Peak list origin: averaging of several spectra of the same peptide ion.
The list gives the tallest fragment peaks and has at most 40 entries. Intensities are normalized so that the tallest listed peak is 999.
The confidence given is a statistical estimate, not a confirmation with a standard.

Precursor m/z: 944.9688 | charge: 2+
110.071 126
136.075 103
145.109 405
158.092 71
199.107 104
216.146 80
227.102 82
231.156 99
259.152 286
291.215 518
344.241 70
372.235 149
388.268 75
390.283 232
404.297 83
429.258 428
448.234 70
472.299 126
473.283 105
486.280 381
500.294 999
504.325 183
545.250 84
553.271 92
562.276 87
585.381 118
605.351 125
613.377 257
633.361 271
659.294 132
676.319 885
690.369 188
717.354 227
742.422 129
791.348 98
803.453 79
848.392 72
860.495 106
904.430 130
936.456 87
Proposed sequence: (+144.10)-NIGAIENELDNNLC(+57.02)R [99%]
PTMs: an iTRAQ 4-plex tag on the N-terminus and carbamidomethylation on C14; Calculated mass: 1887.9231 Da; Share of listed intensity explained: 59%; Bond coverage: 11 of 14
Annotation: 145.11 is whole tag; 158.09 is y1-NH3; 231.16 is a1; 259.15 is b1; 344.24 is a2; 372.24 is b2; 429.26 is b3; 448.23 is y3; 472.30 is a4; 500.29 is b4; 545.25 is y4-NH3; 562.28 is y4; 585.38 is a5; 613.38 is b5; 659.29 is y5-NH3; 676.32 is y5; 742.42 is b6; 791.35 is y6; 904.43 is y7; 936.46 is precursor-NH3++

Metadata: The sample was prepared from Plasmodium falciparum. Frag. method: HCD.